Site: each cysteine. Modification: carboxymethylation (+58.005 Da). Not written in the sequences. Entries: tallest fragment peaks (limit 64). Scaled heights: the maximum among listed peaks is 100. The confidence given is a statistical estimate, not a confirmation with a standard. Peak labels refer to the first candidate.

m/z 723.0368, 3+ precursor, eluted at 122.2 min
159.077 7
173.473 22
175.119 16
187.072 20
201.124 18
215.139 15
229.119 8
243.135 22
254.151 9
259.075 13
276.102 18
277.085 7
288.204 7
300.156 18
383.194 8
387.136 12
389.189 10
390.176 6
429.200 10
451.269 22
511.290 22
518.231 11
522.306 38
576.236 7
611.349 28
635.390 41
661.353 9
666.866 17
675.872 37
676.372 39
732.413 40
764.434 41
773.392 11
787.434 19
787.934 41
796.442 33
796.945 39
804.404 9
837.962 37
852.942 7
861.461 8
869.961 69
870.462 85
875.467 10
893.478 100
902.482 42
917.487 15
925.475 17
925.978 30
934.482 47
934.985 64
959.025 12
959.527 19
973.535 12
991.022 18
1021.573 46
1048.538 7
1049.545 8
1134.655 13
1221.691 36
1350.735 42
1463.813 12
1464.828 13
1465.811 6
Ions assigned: 175.119 y1 +R; 288.204 y2 +L; 451.269 y3 +Y; 522.306 y4 +A; 635.390 y5 +L; 764.434 y6 +E; 893.478 y7 +E; 1021.573 y8 +K; 511.290 y8++; 1134.655 y9 +L; 1221.691 y10 +S; 611.349 y10++; 1350.735 y11 +E; 675.872 y11++; 1463.813 y12 +I; 732.413 y12++; 796.442 y13++ +Q; 869.961 y14++ +M(+15.99); 934.482 y15++ +E; 991.022 y16++ +L; 1048.538 y17++ +D; 187.072 b2 +AD; 300.156 b3 +L; 429.200 b4 +E; 576.236 b5 +M(+15.99); 875.467 y7-H2O; 666.866 y11-H2O++; 787.434 y13-H2O++; 787.934 y13-NH3++; 837.962 y14-CH4SO++; 902.482 y15-CH4SO++; 925.475 y15-H2O++; 959.025 y16-CH4SO++; 159.077 a2; 201.124 internal-SL; 215.139 internal-LE-CO; 229.119 internal-DL; 243.135 internal-LE; 259.075 internal-EM(+15.99)-H2O; 276.102 internal-M(+15.99)Q; 277.085 internal-EM(+15.99); 389.189 internal-M(+15.99)QI; 518.231 internal-LEM(+15.99)Q; 676.372 y11++ isotope; 796.945 y13++ isotope; 870.462 y14++ isotope; 925.978 y15-H2O++ isotope; 934.985 y15++ isotope; 959.527 y16-CH4SO++ isotope; 1464.828 y12 isotope
Candidate sequences:
* ADLEM(+15.99)QIESLKEELAYLR: 0.99
Modified residues: oxidation on M5; Intensity explained: 91%; Order not fixed by the main ion series: none

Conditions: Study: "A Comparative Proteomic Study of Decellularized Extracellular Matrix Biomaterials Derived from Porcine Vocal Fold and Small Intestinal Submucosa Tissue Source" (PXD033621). Sample source (organism): Sus scrofa. Experimental condition: material: vocal fold; treatment: decellularized. enzyme=trypsin. Run on Orbitrap Fusion.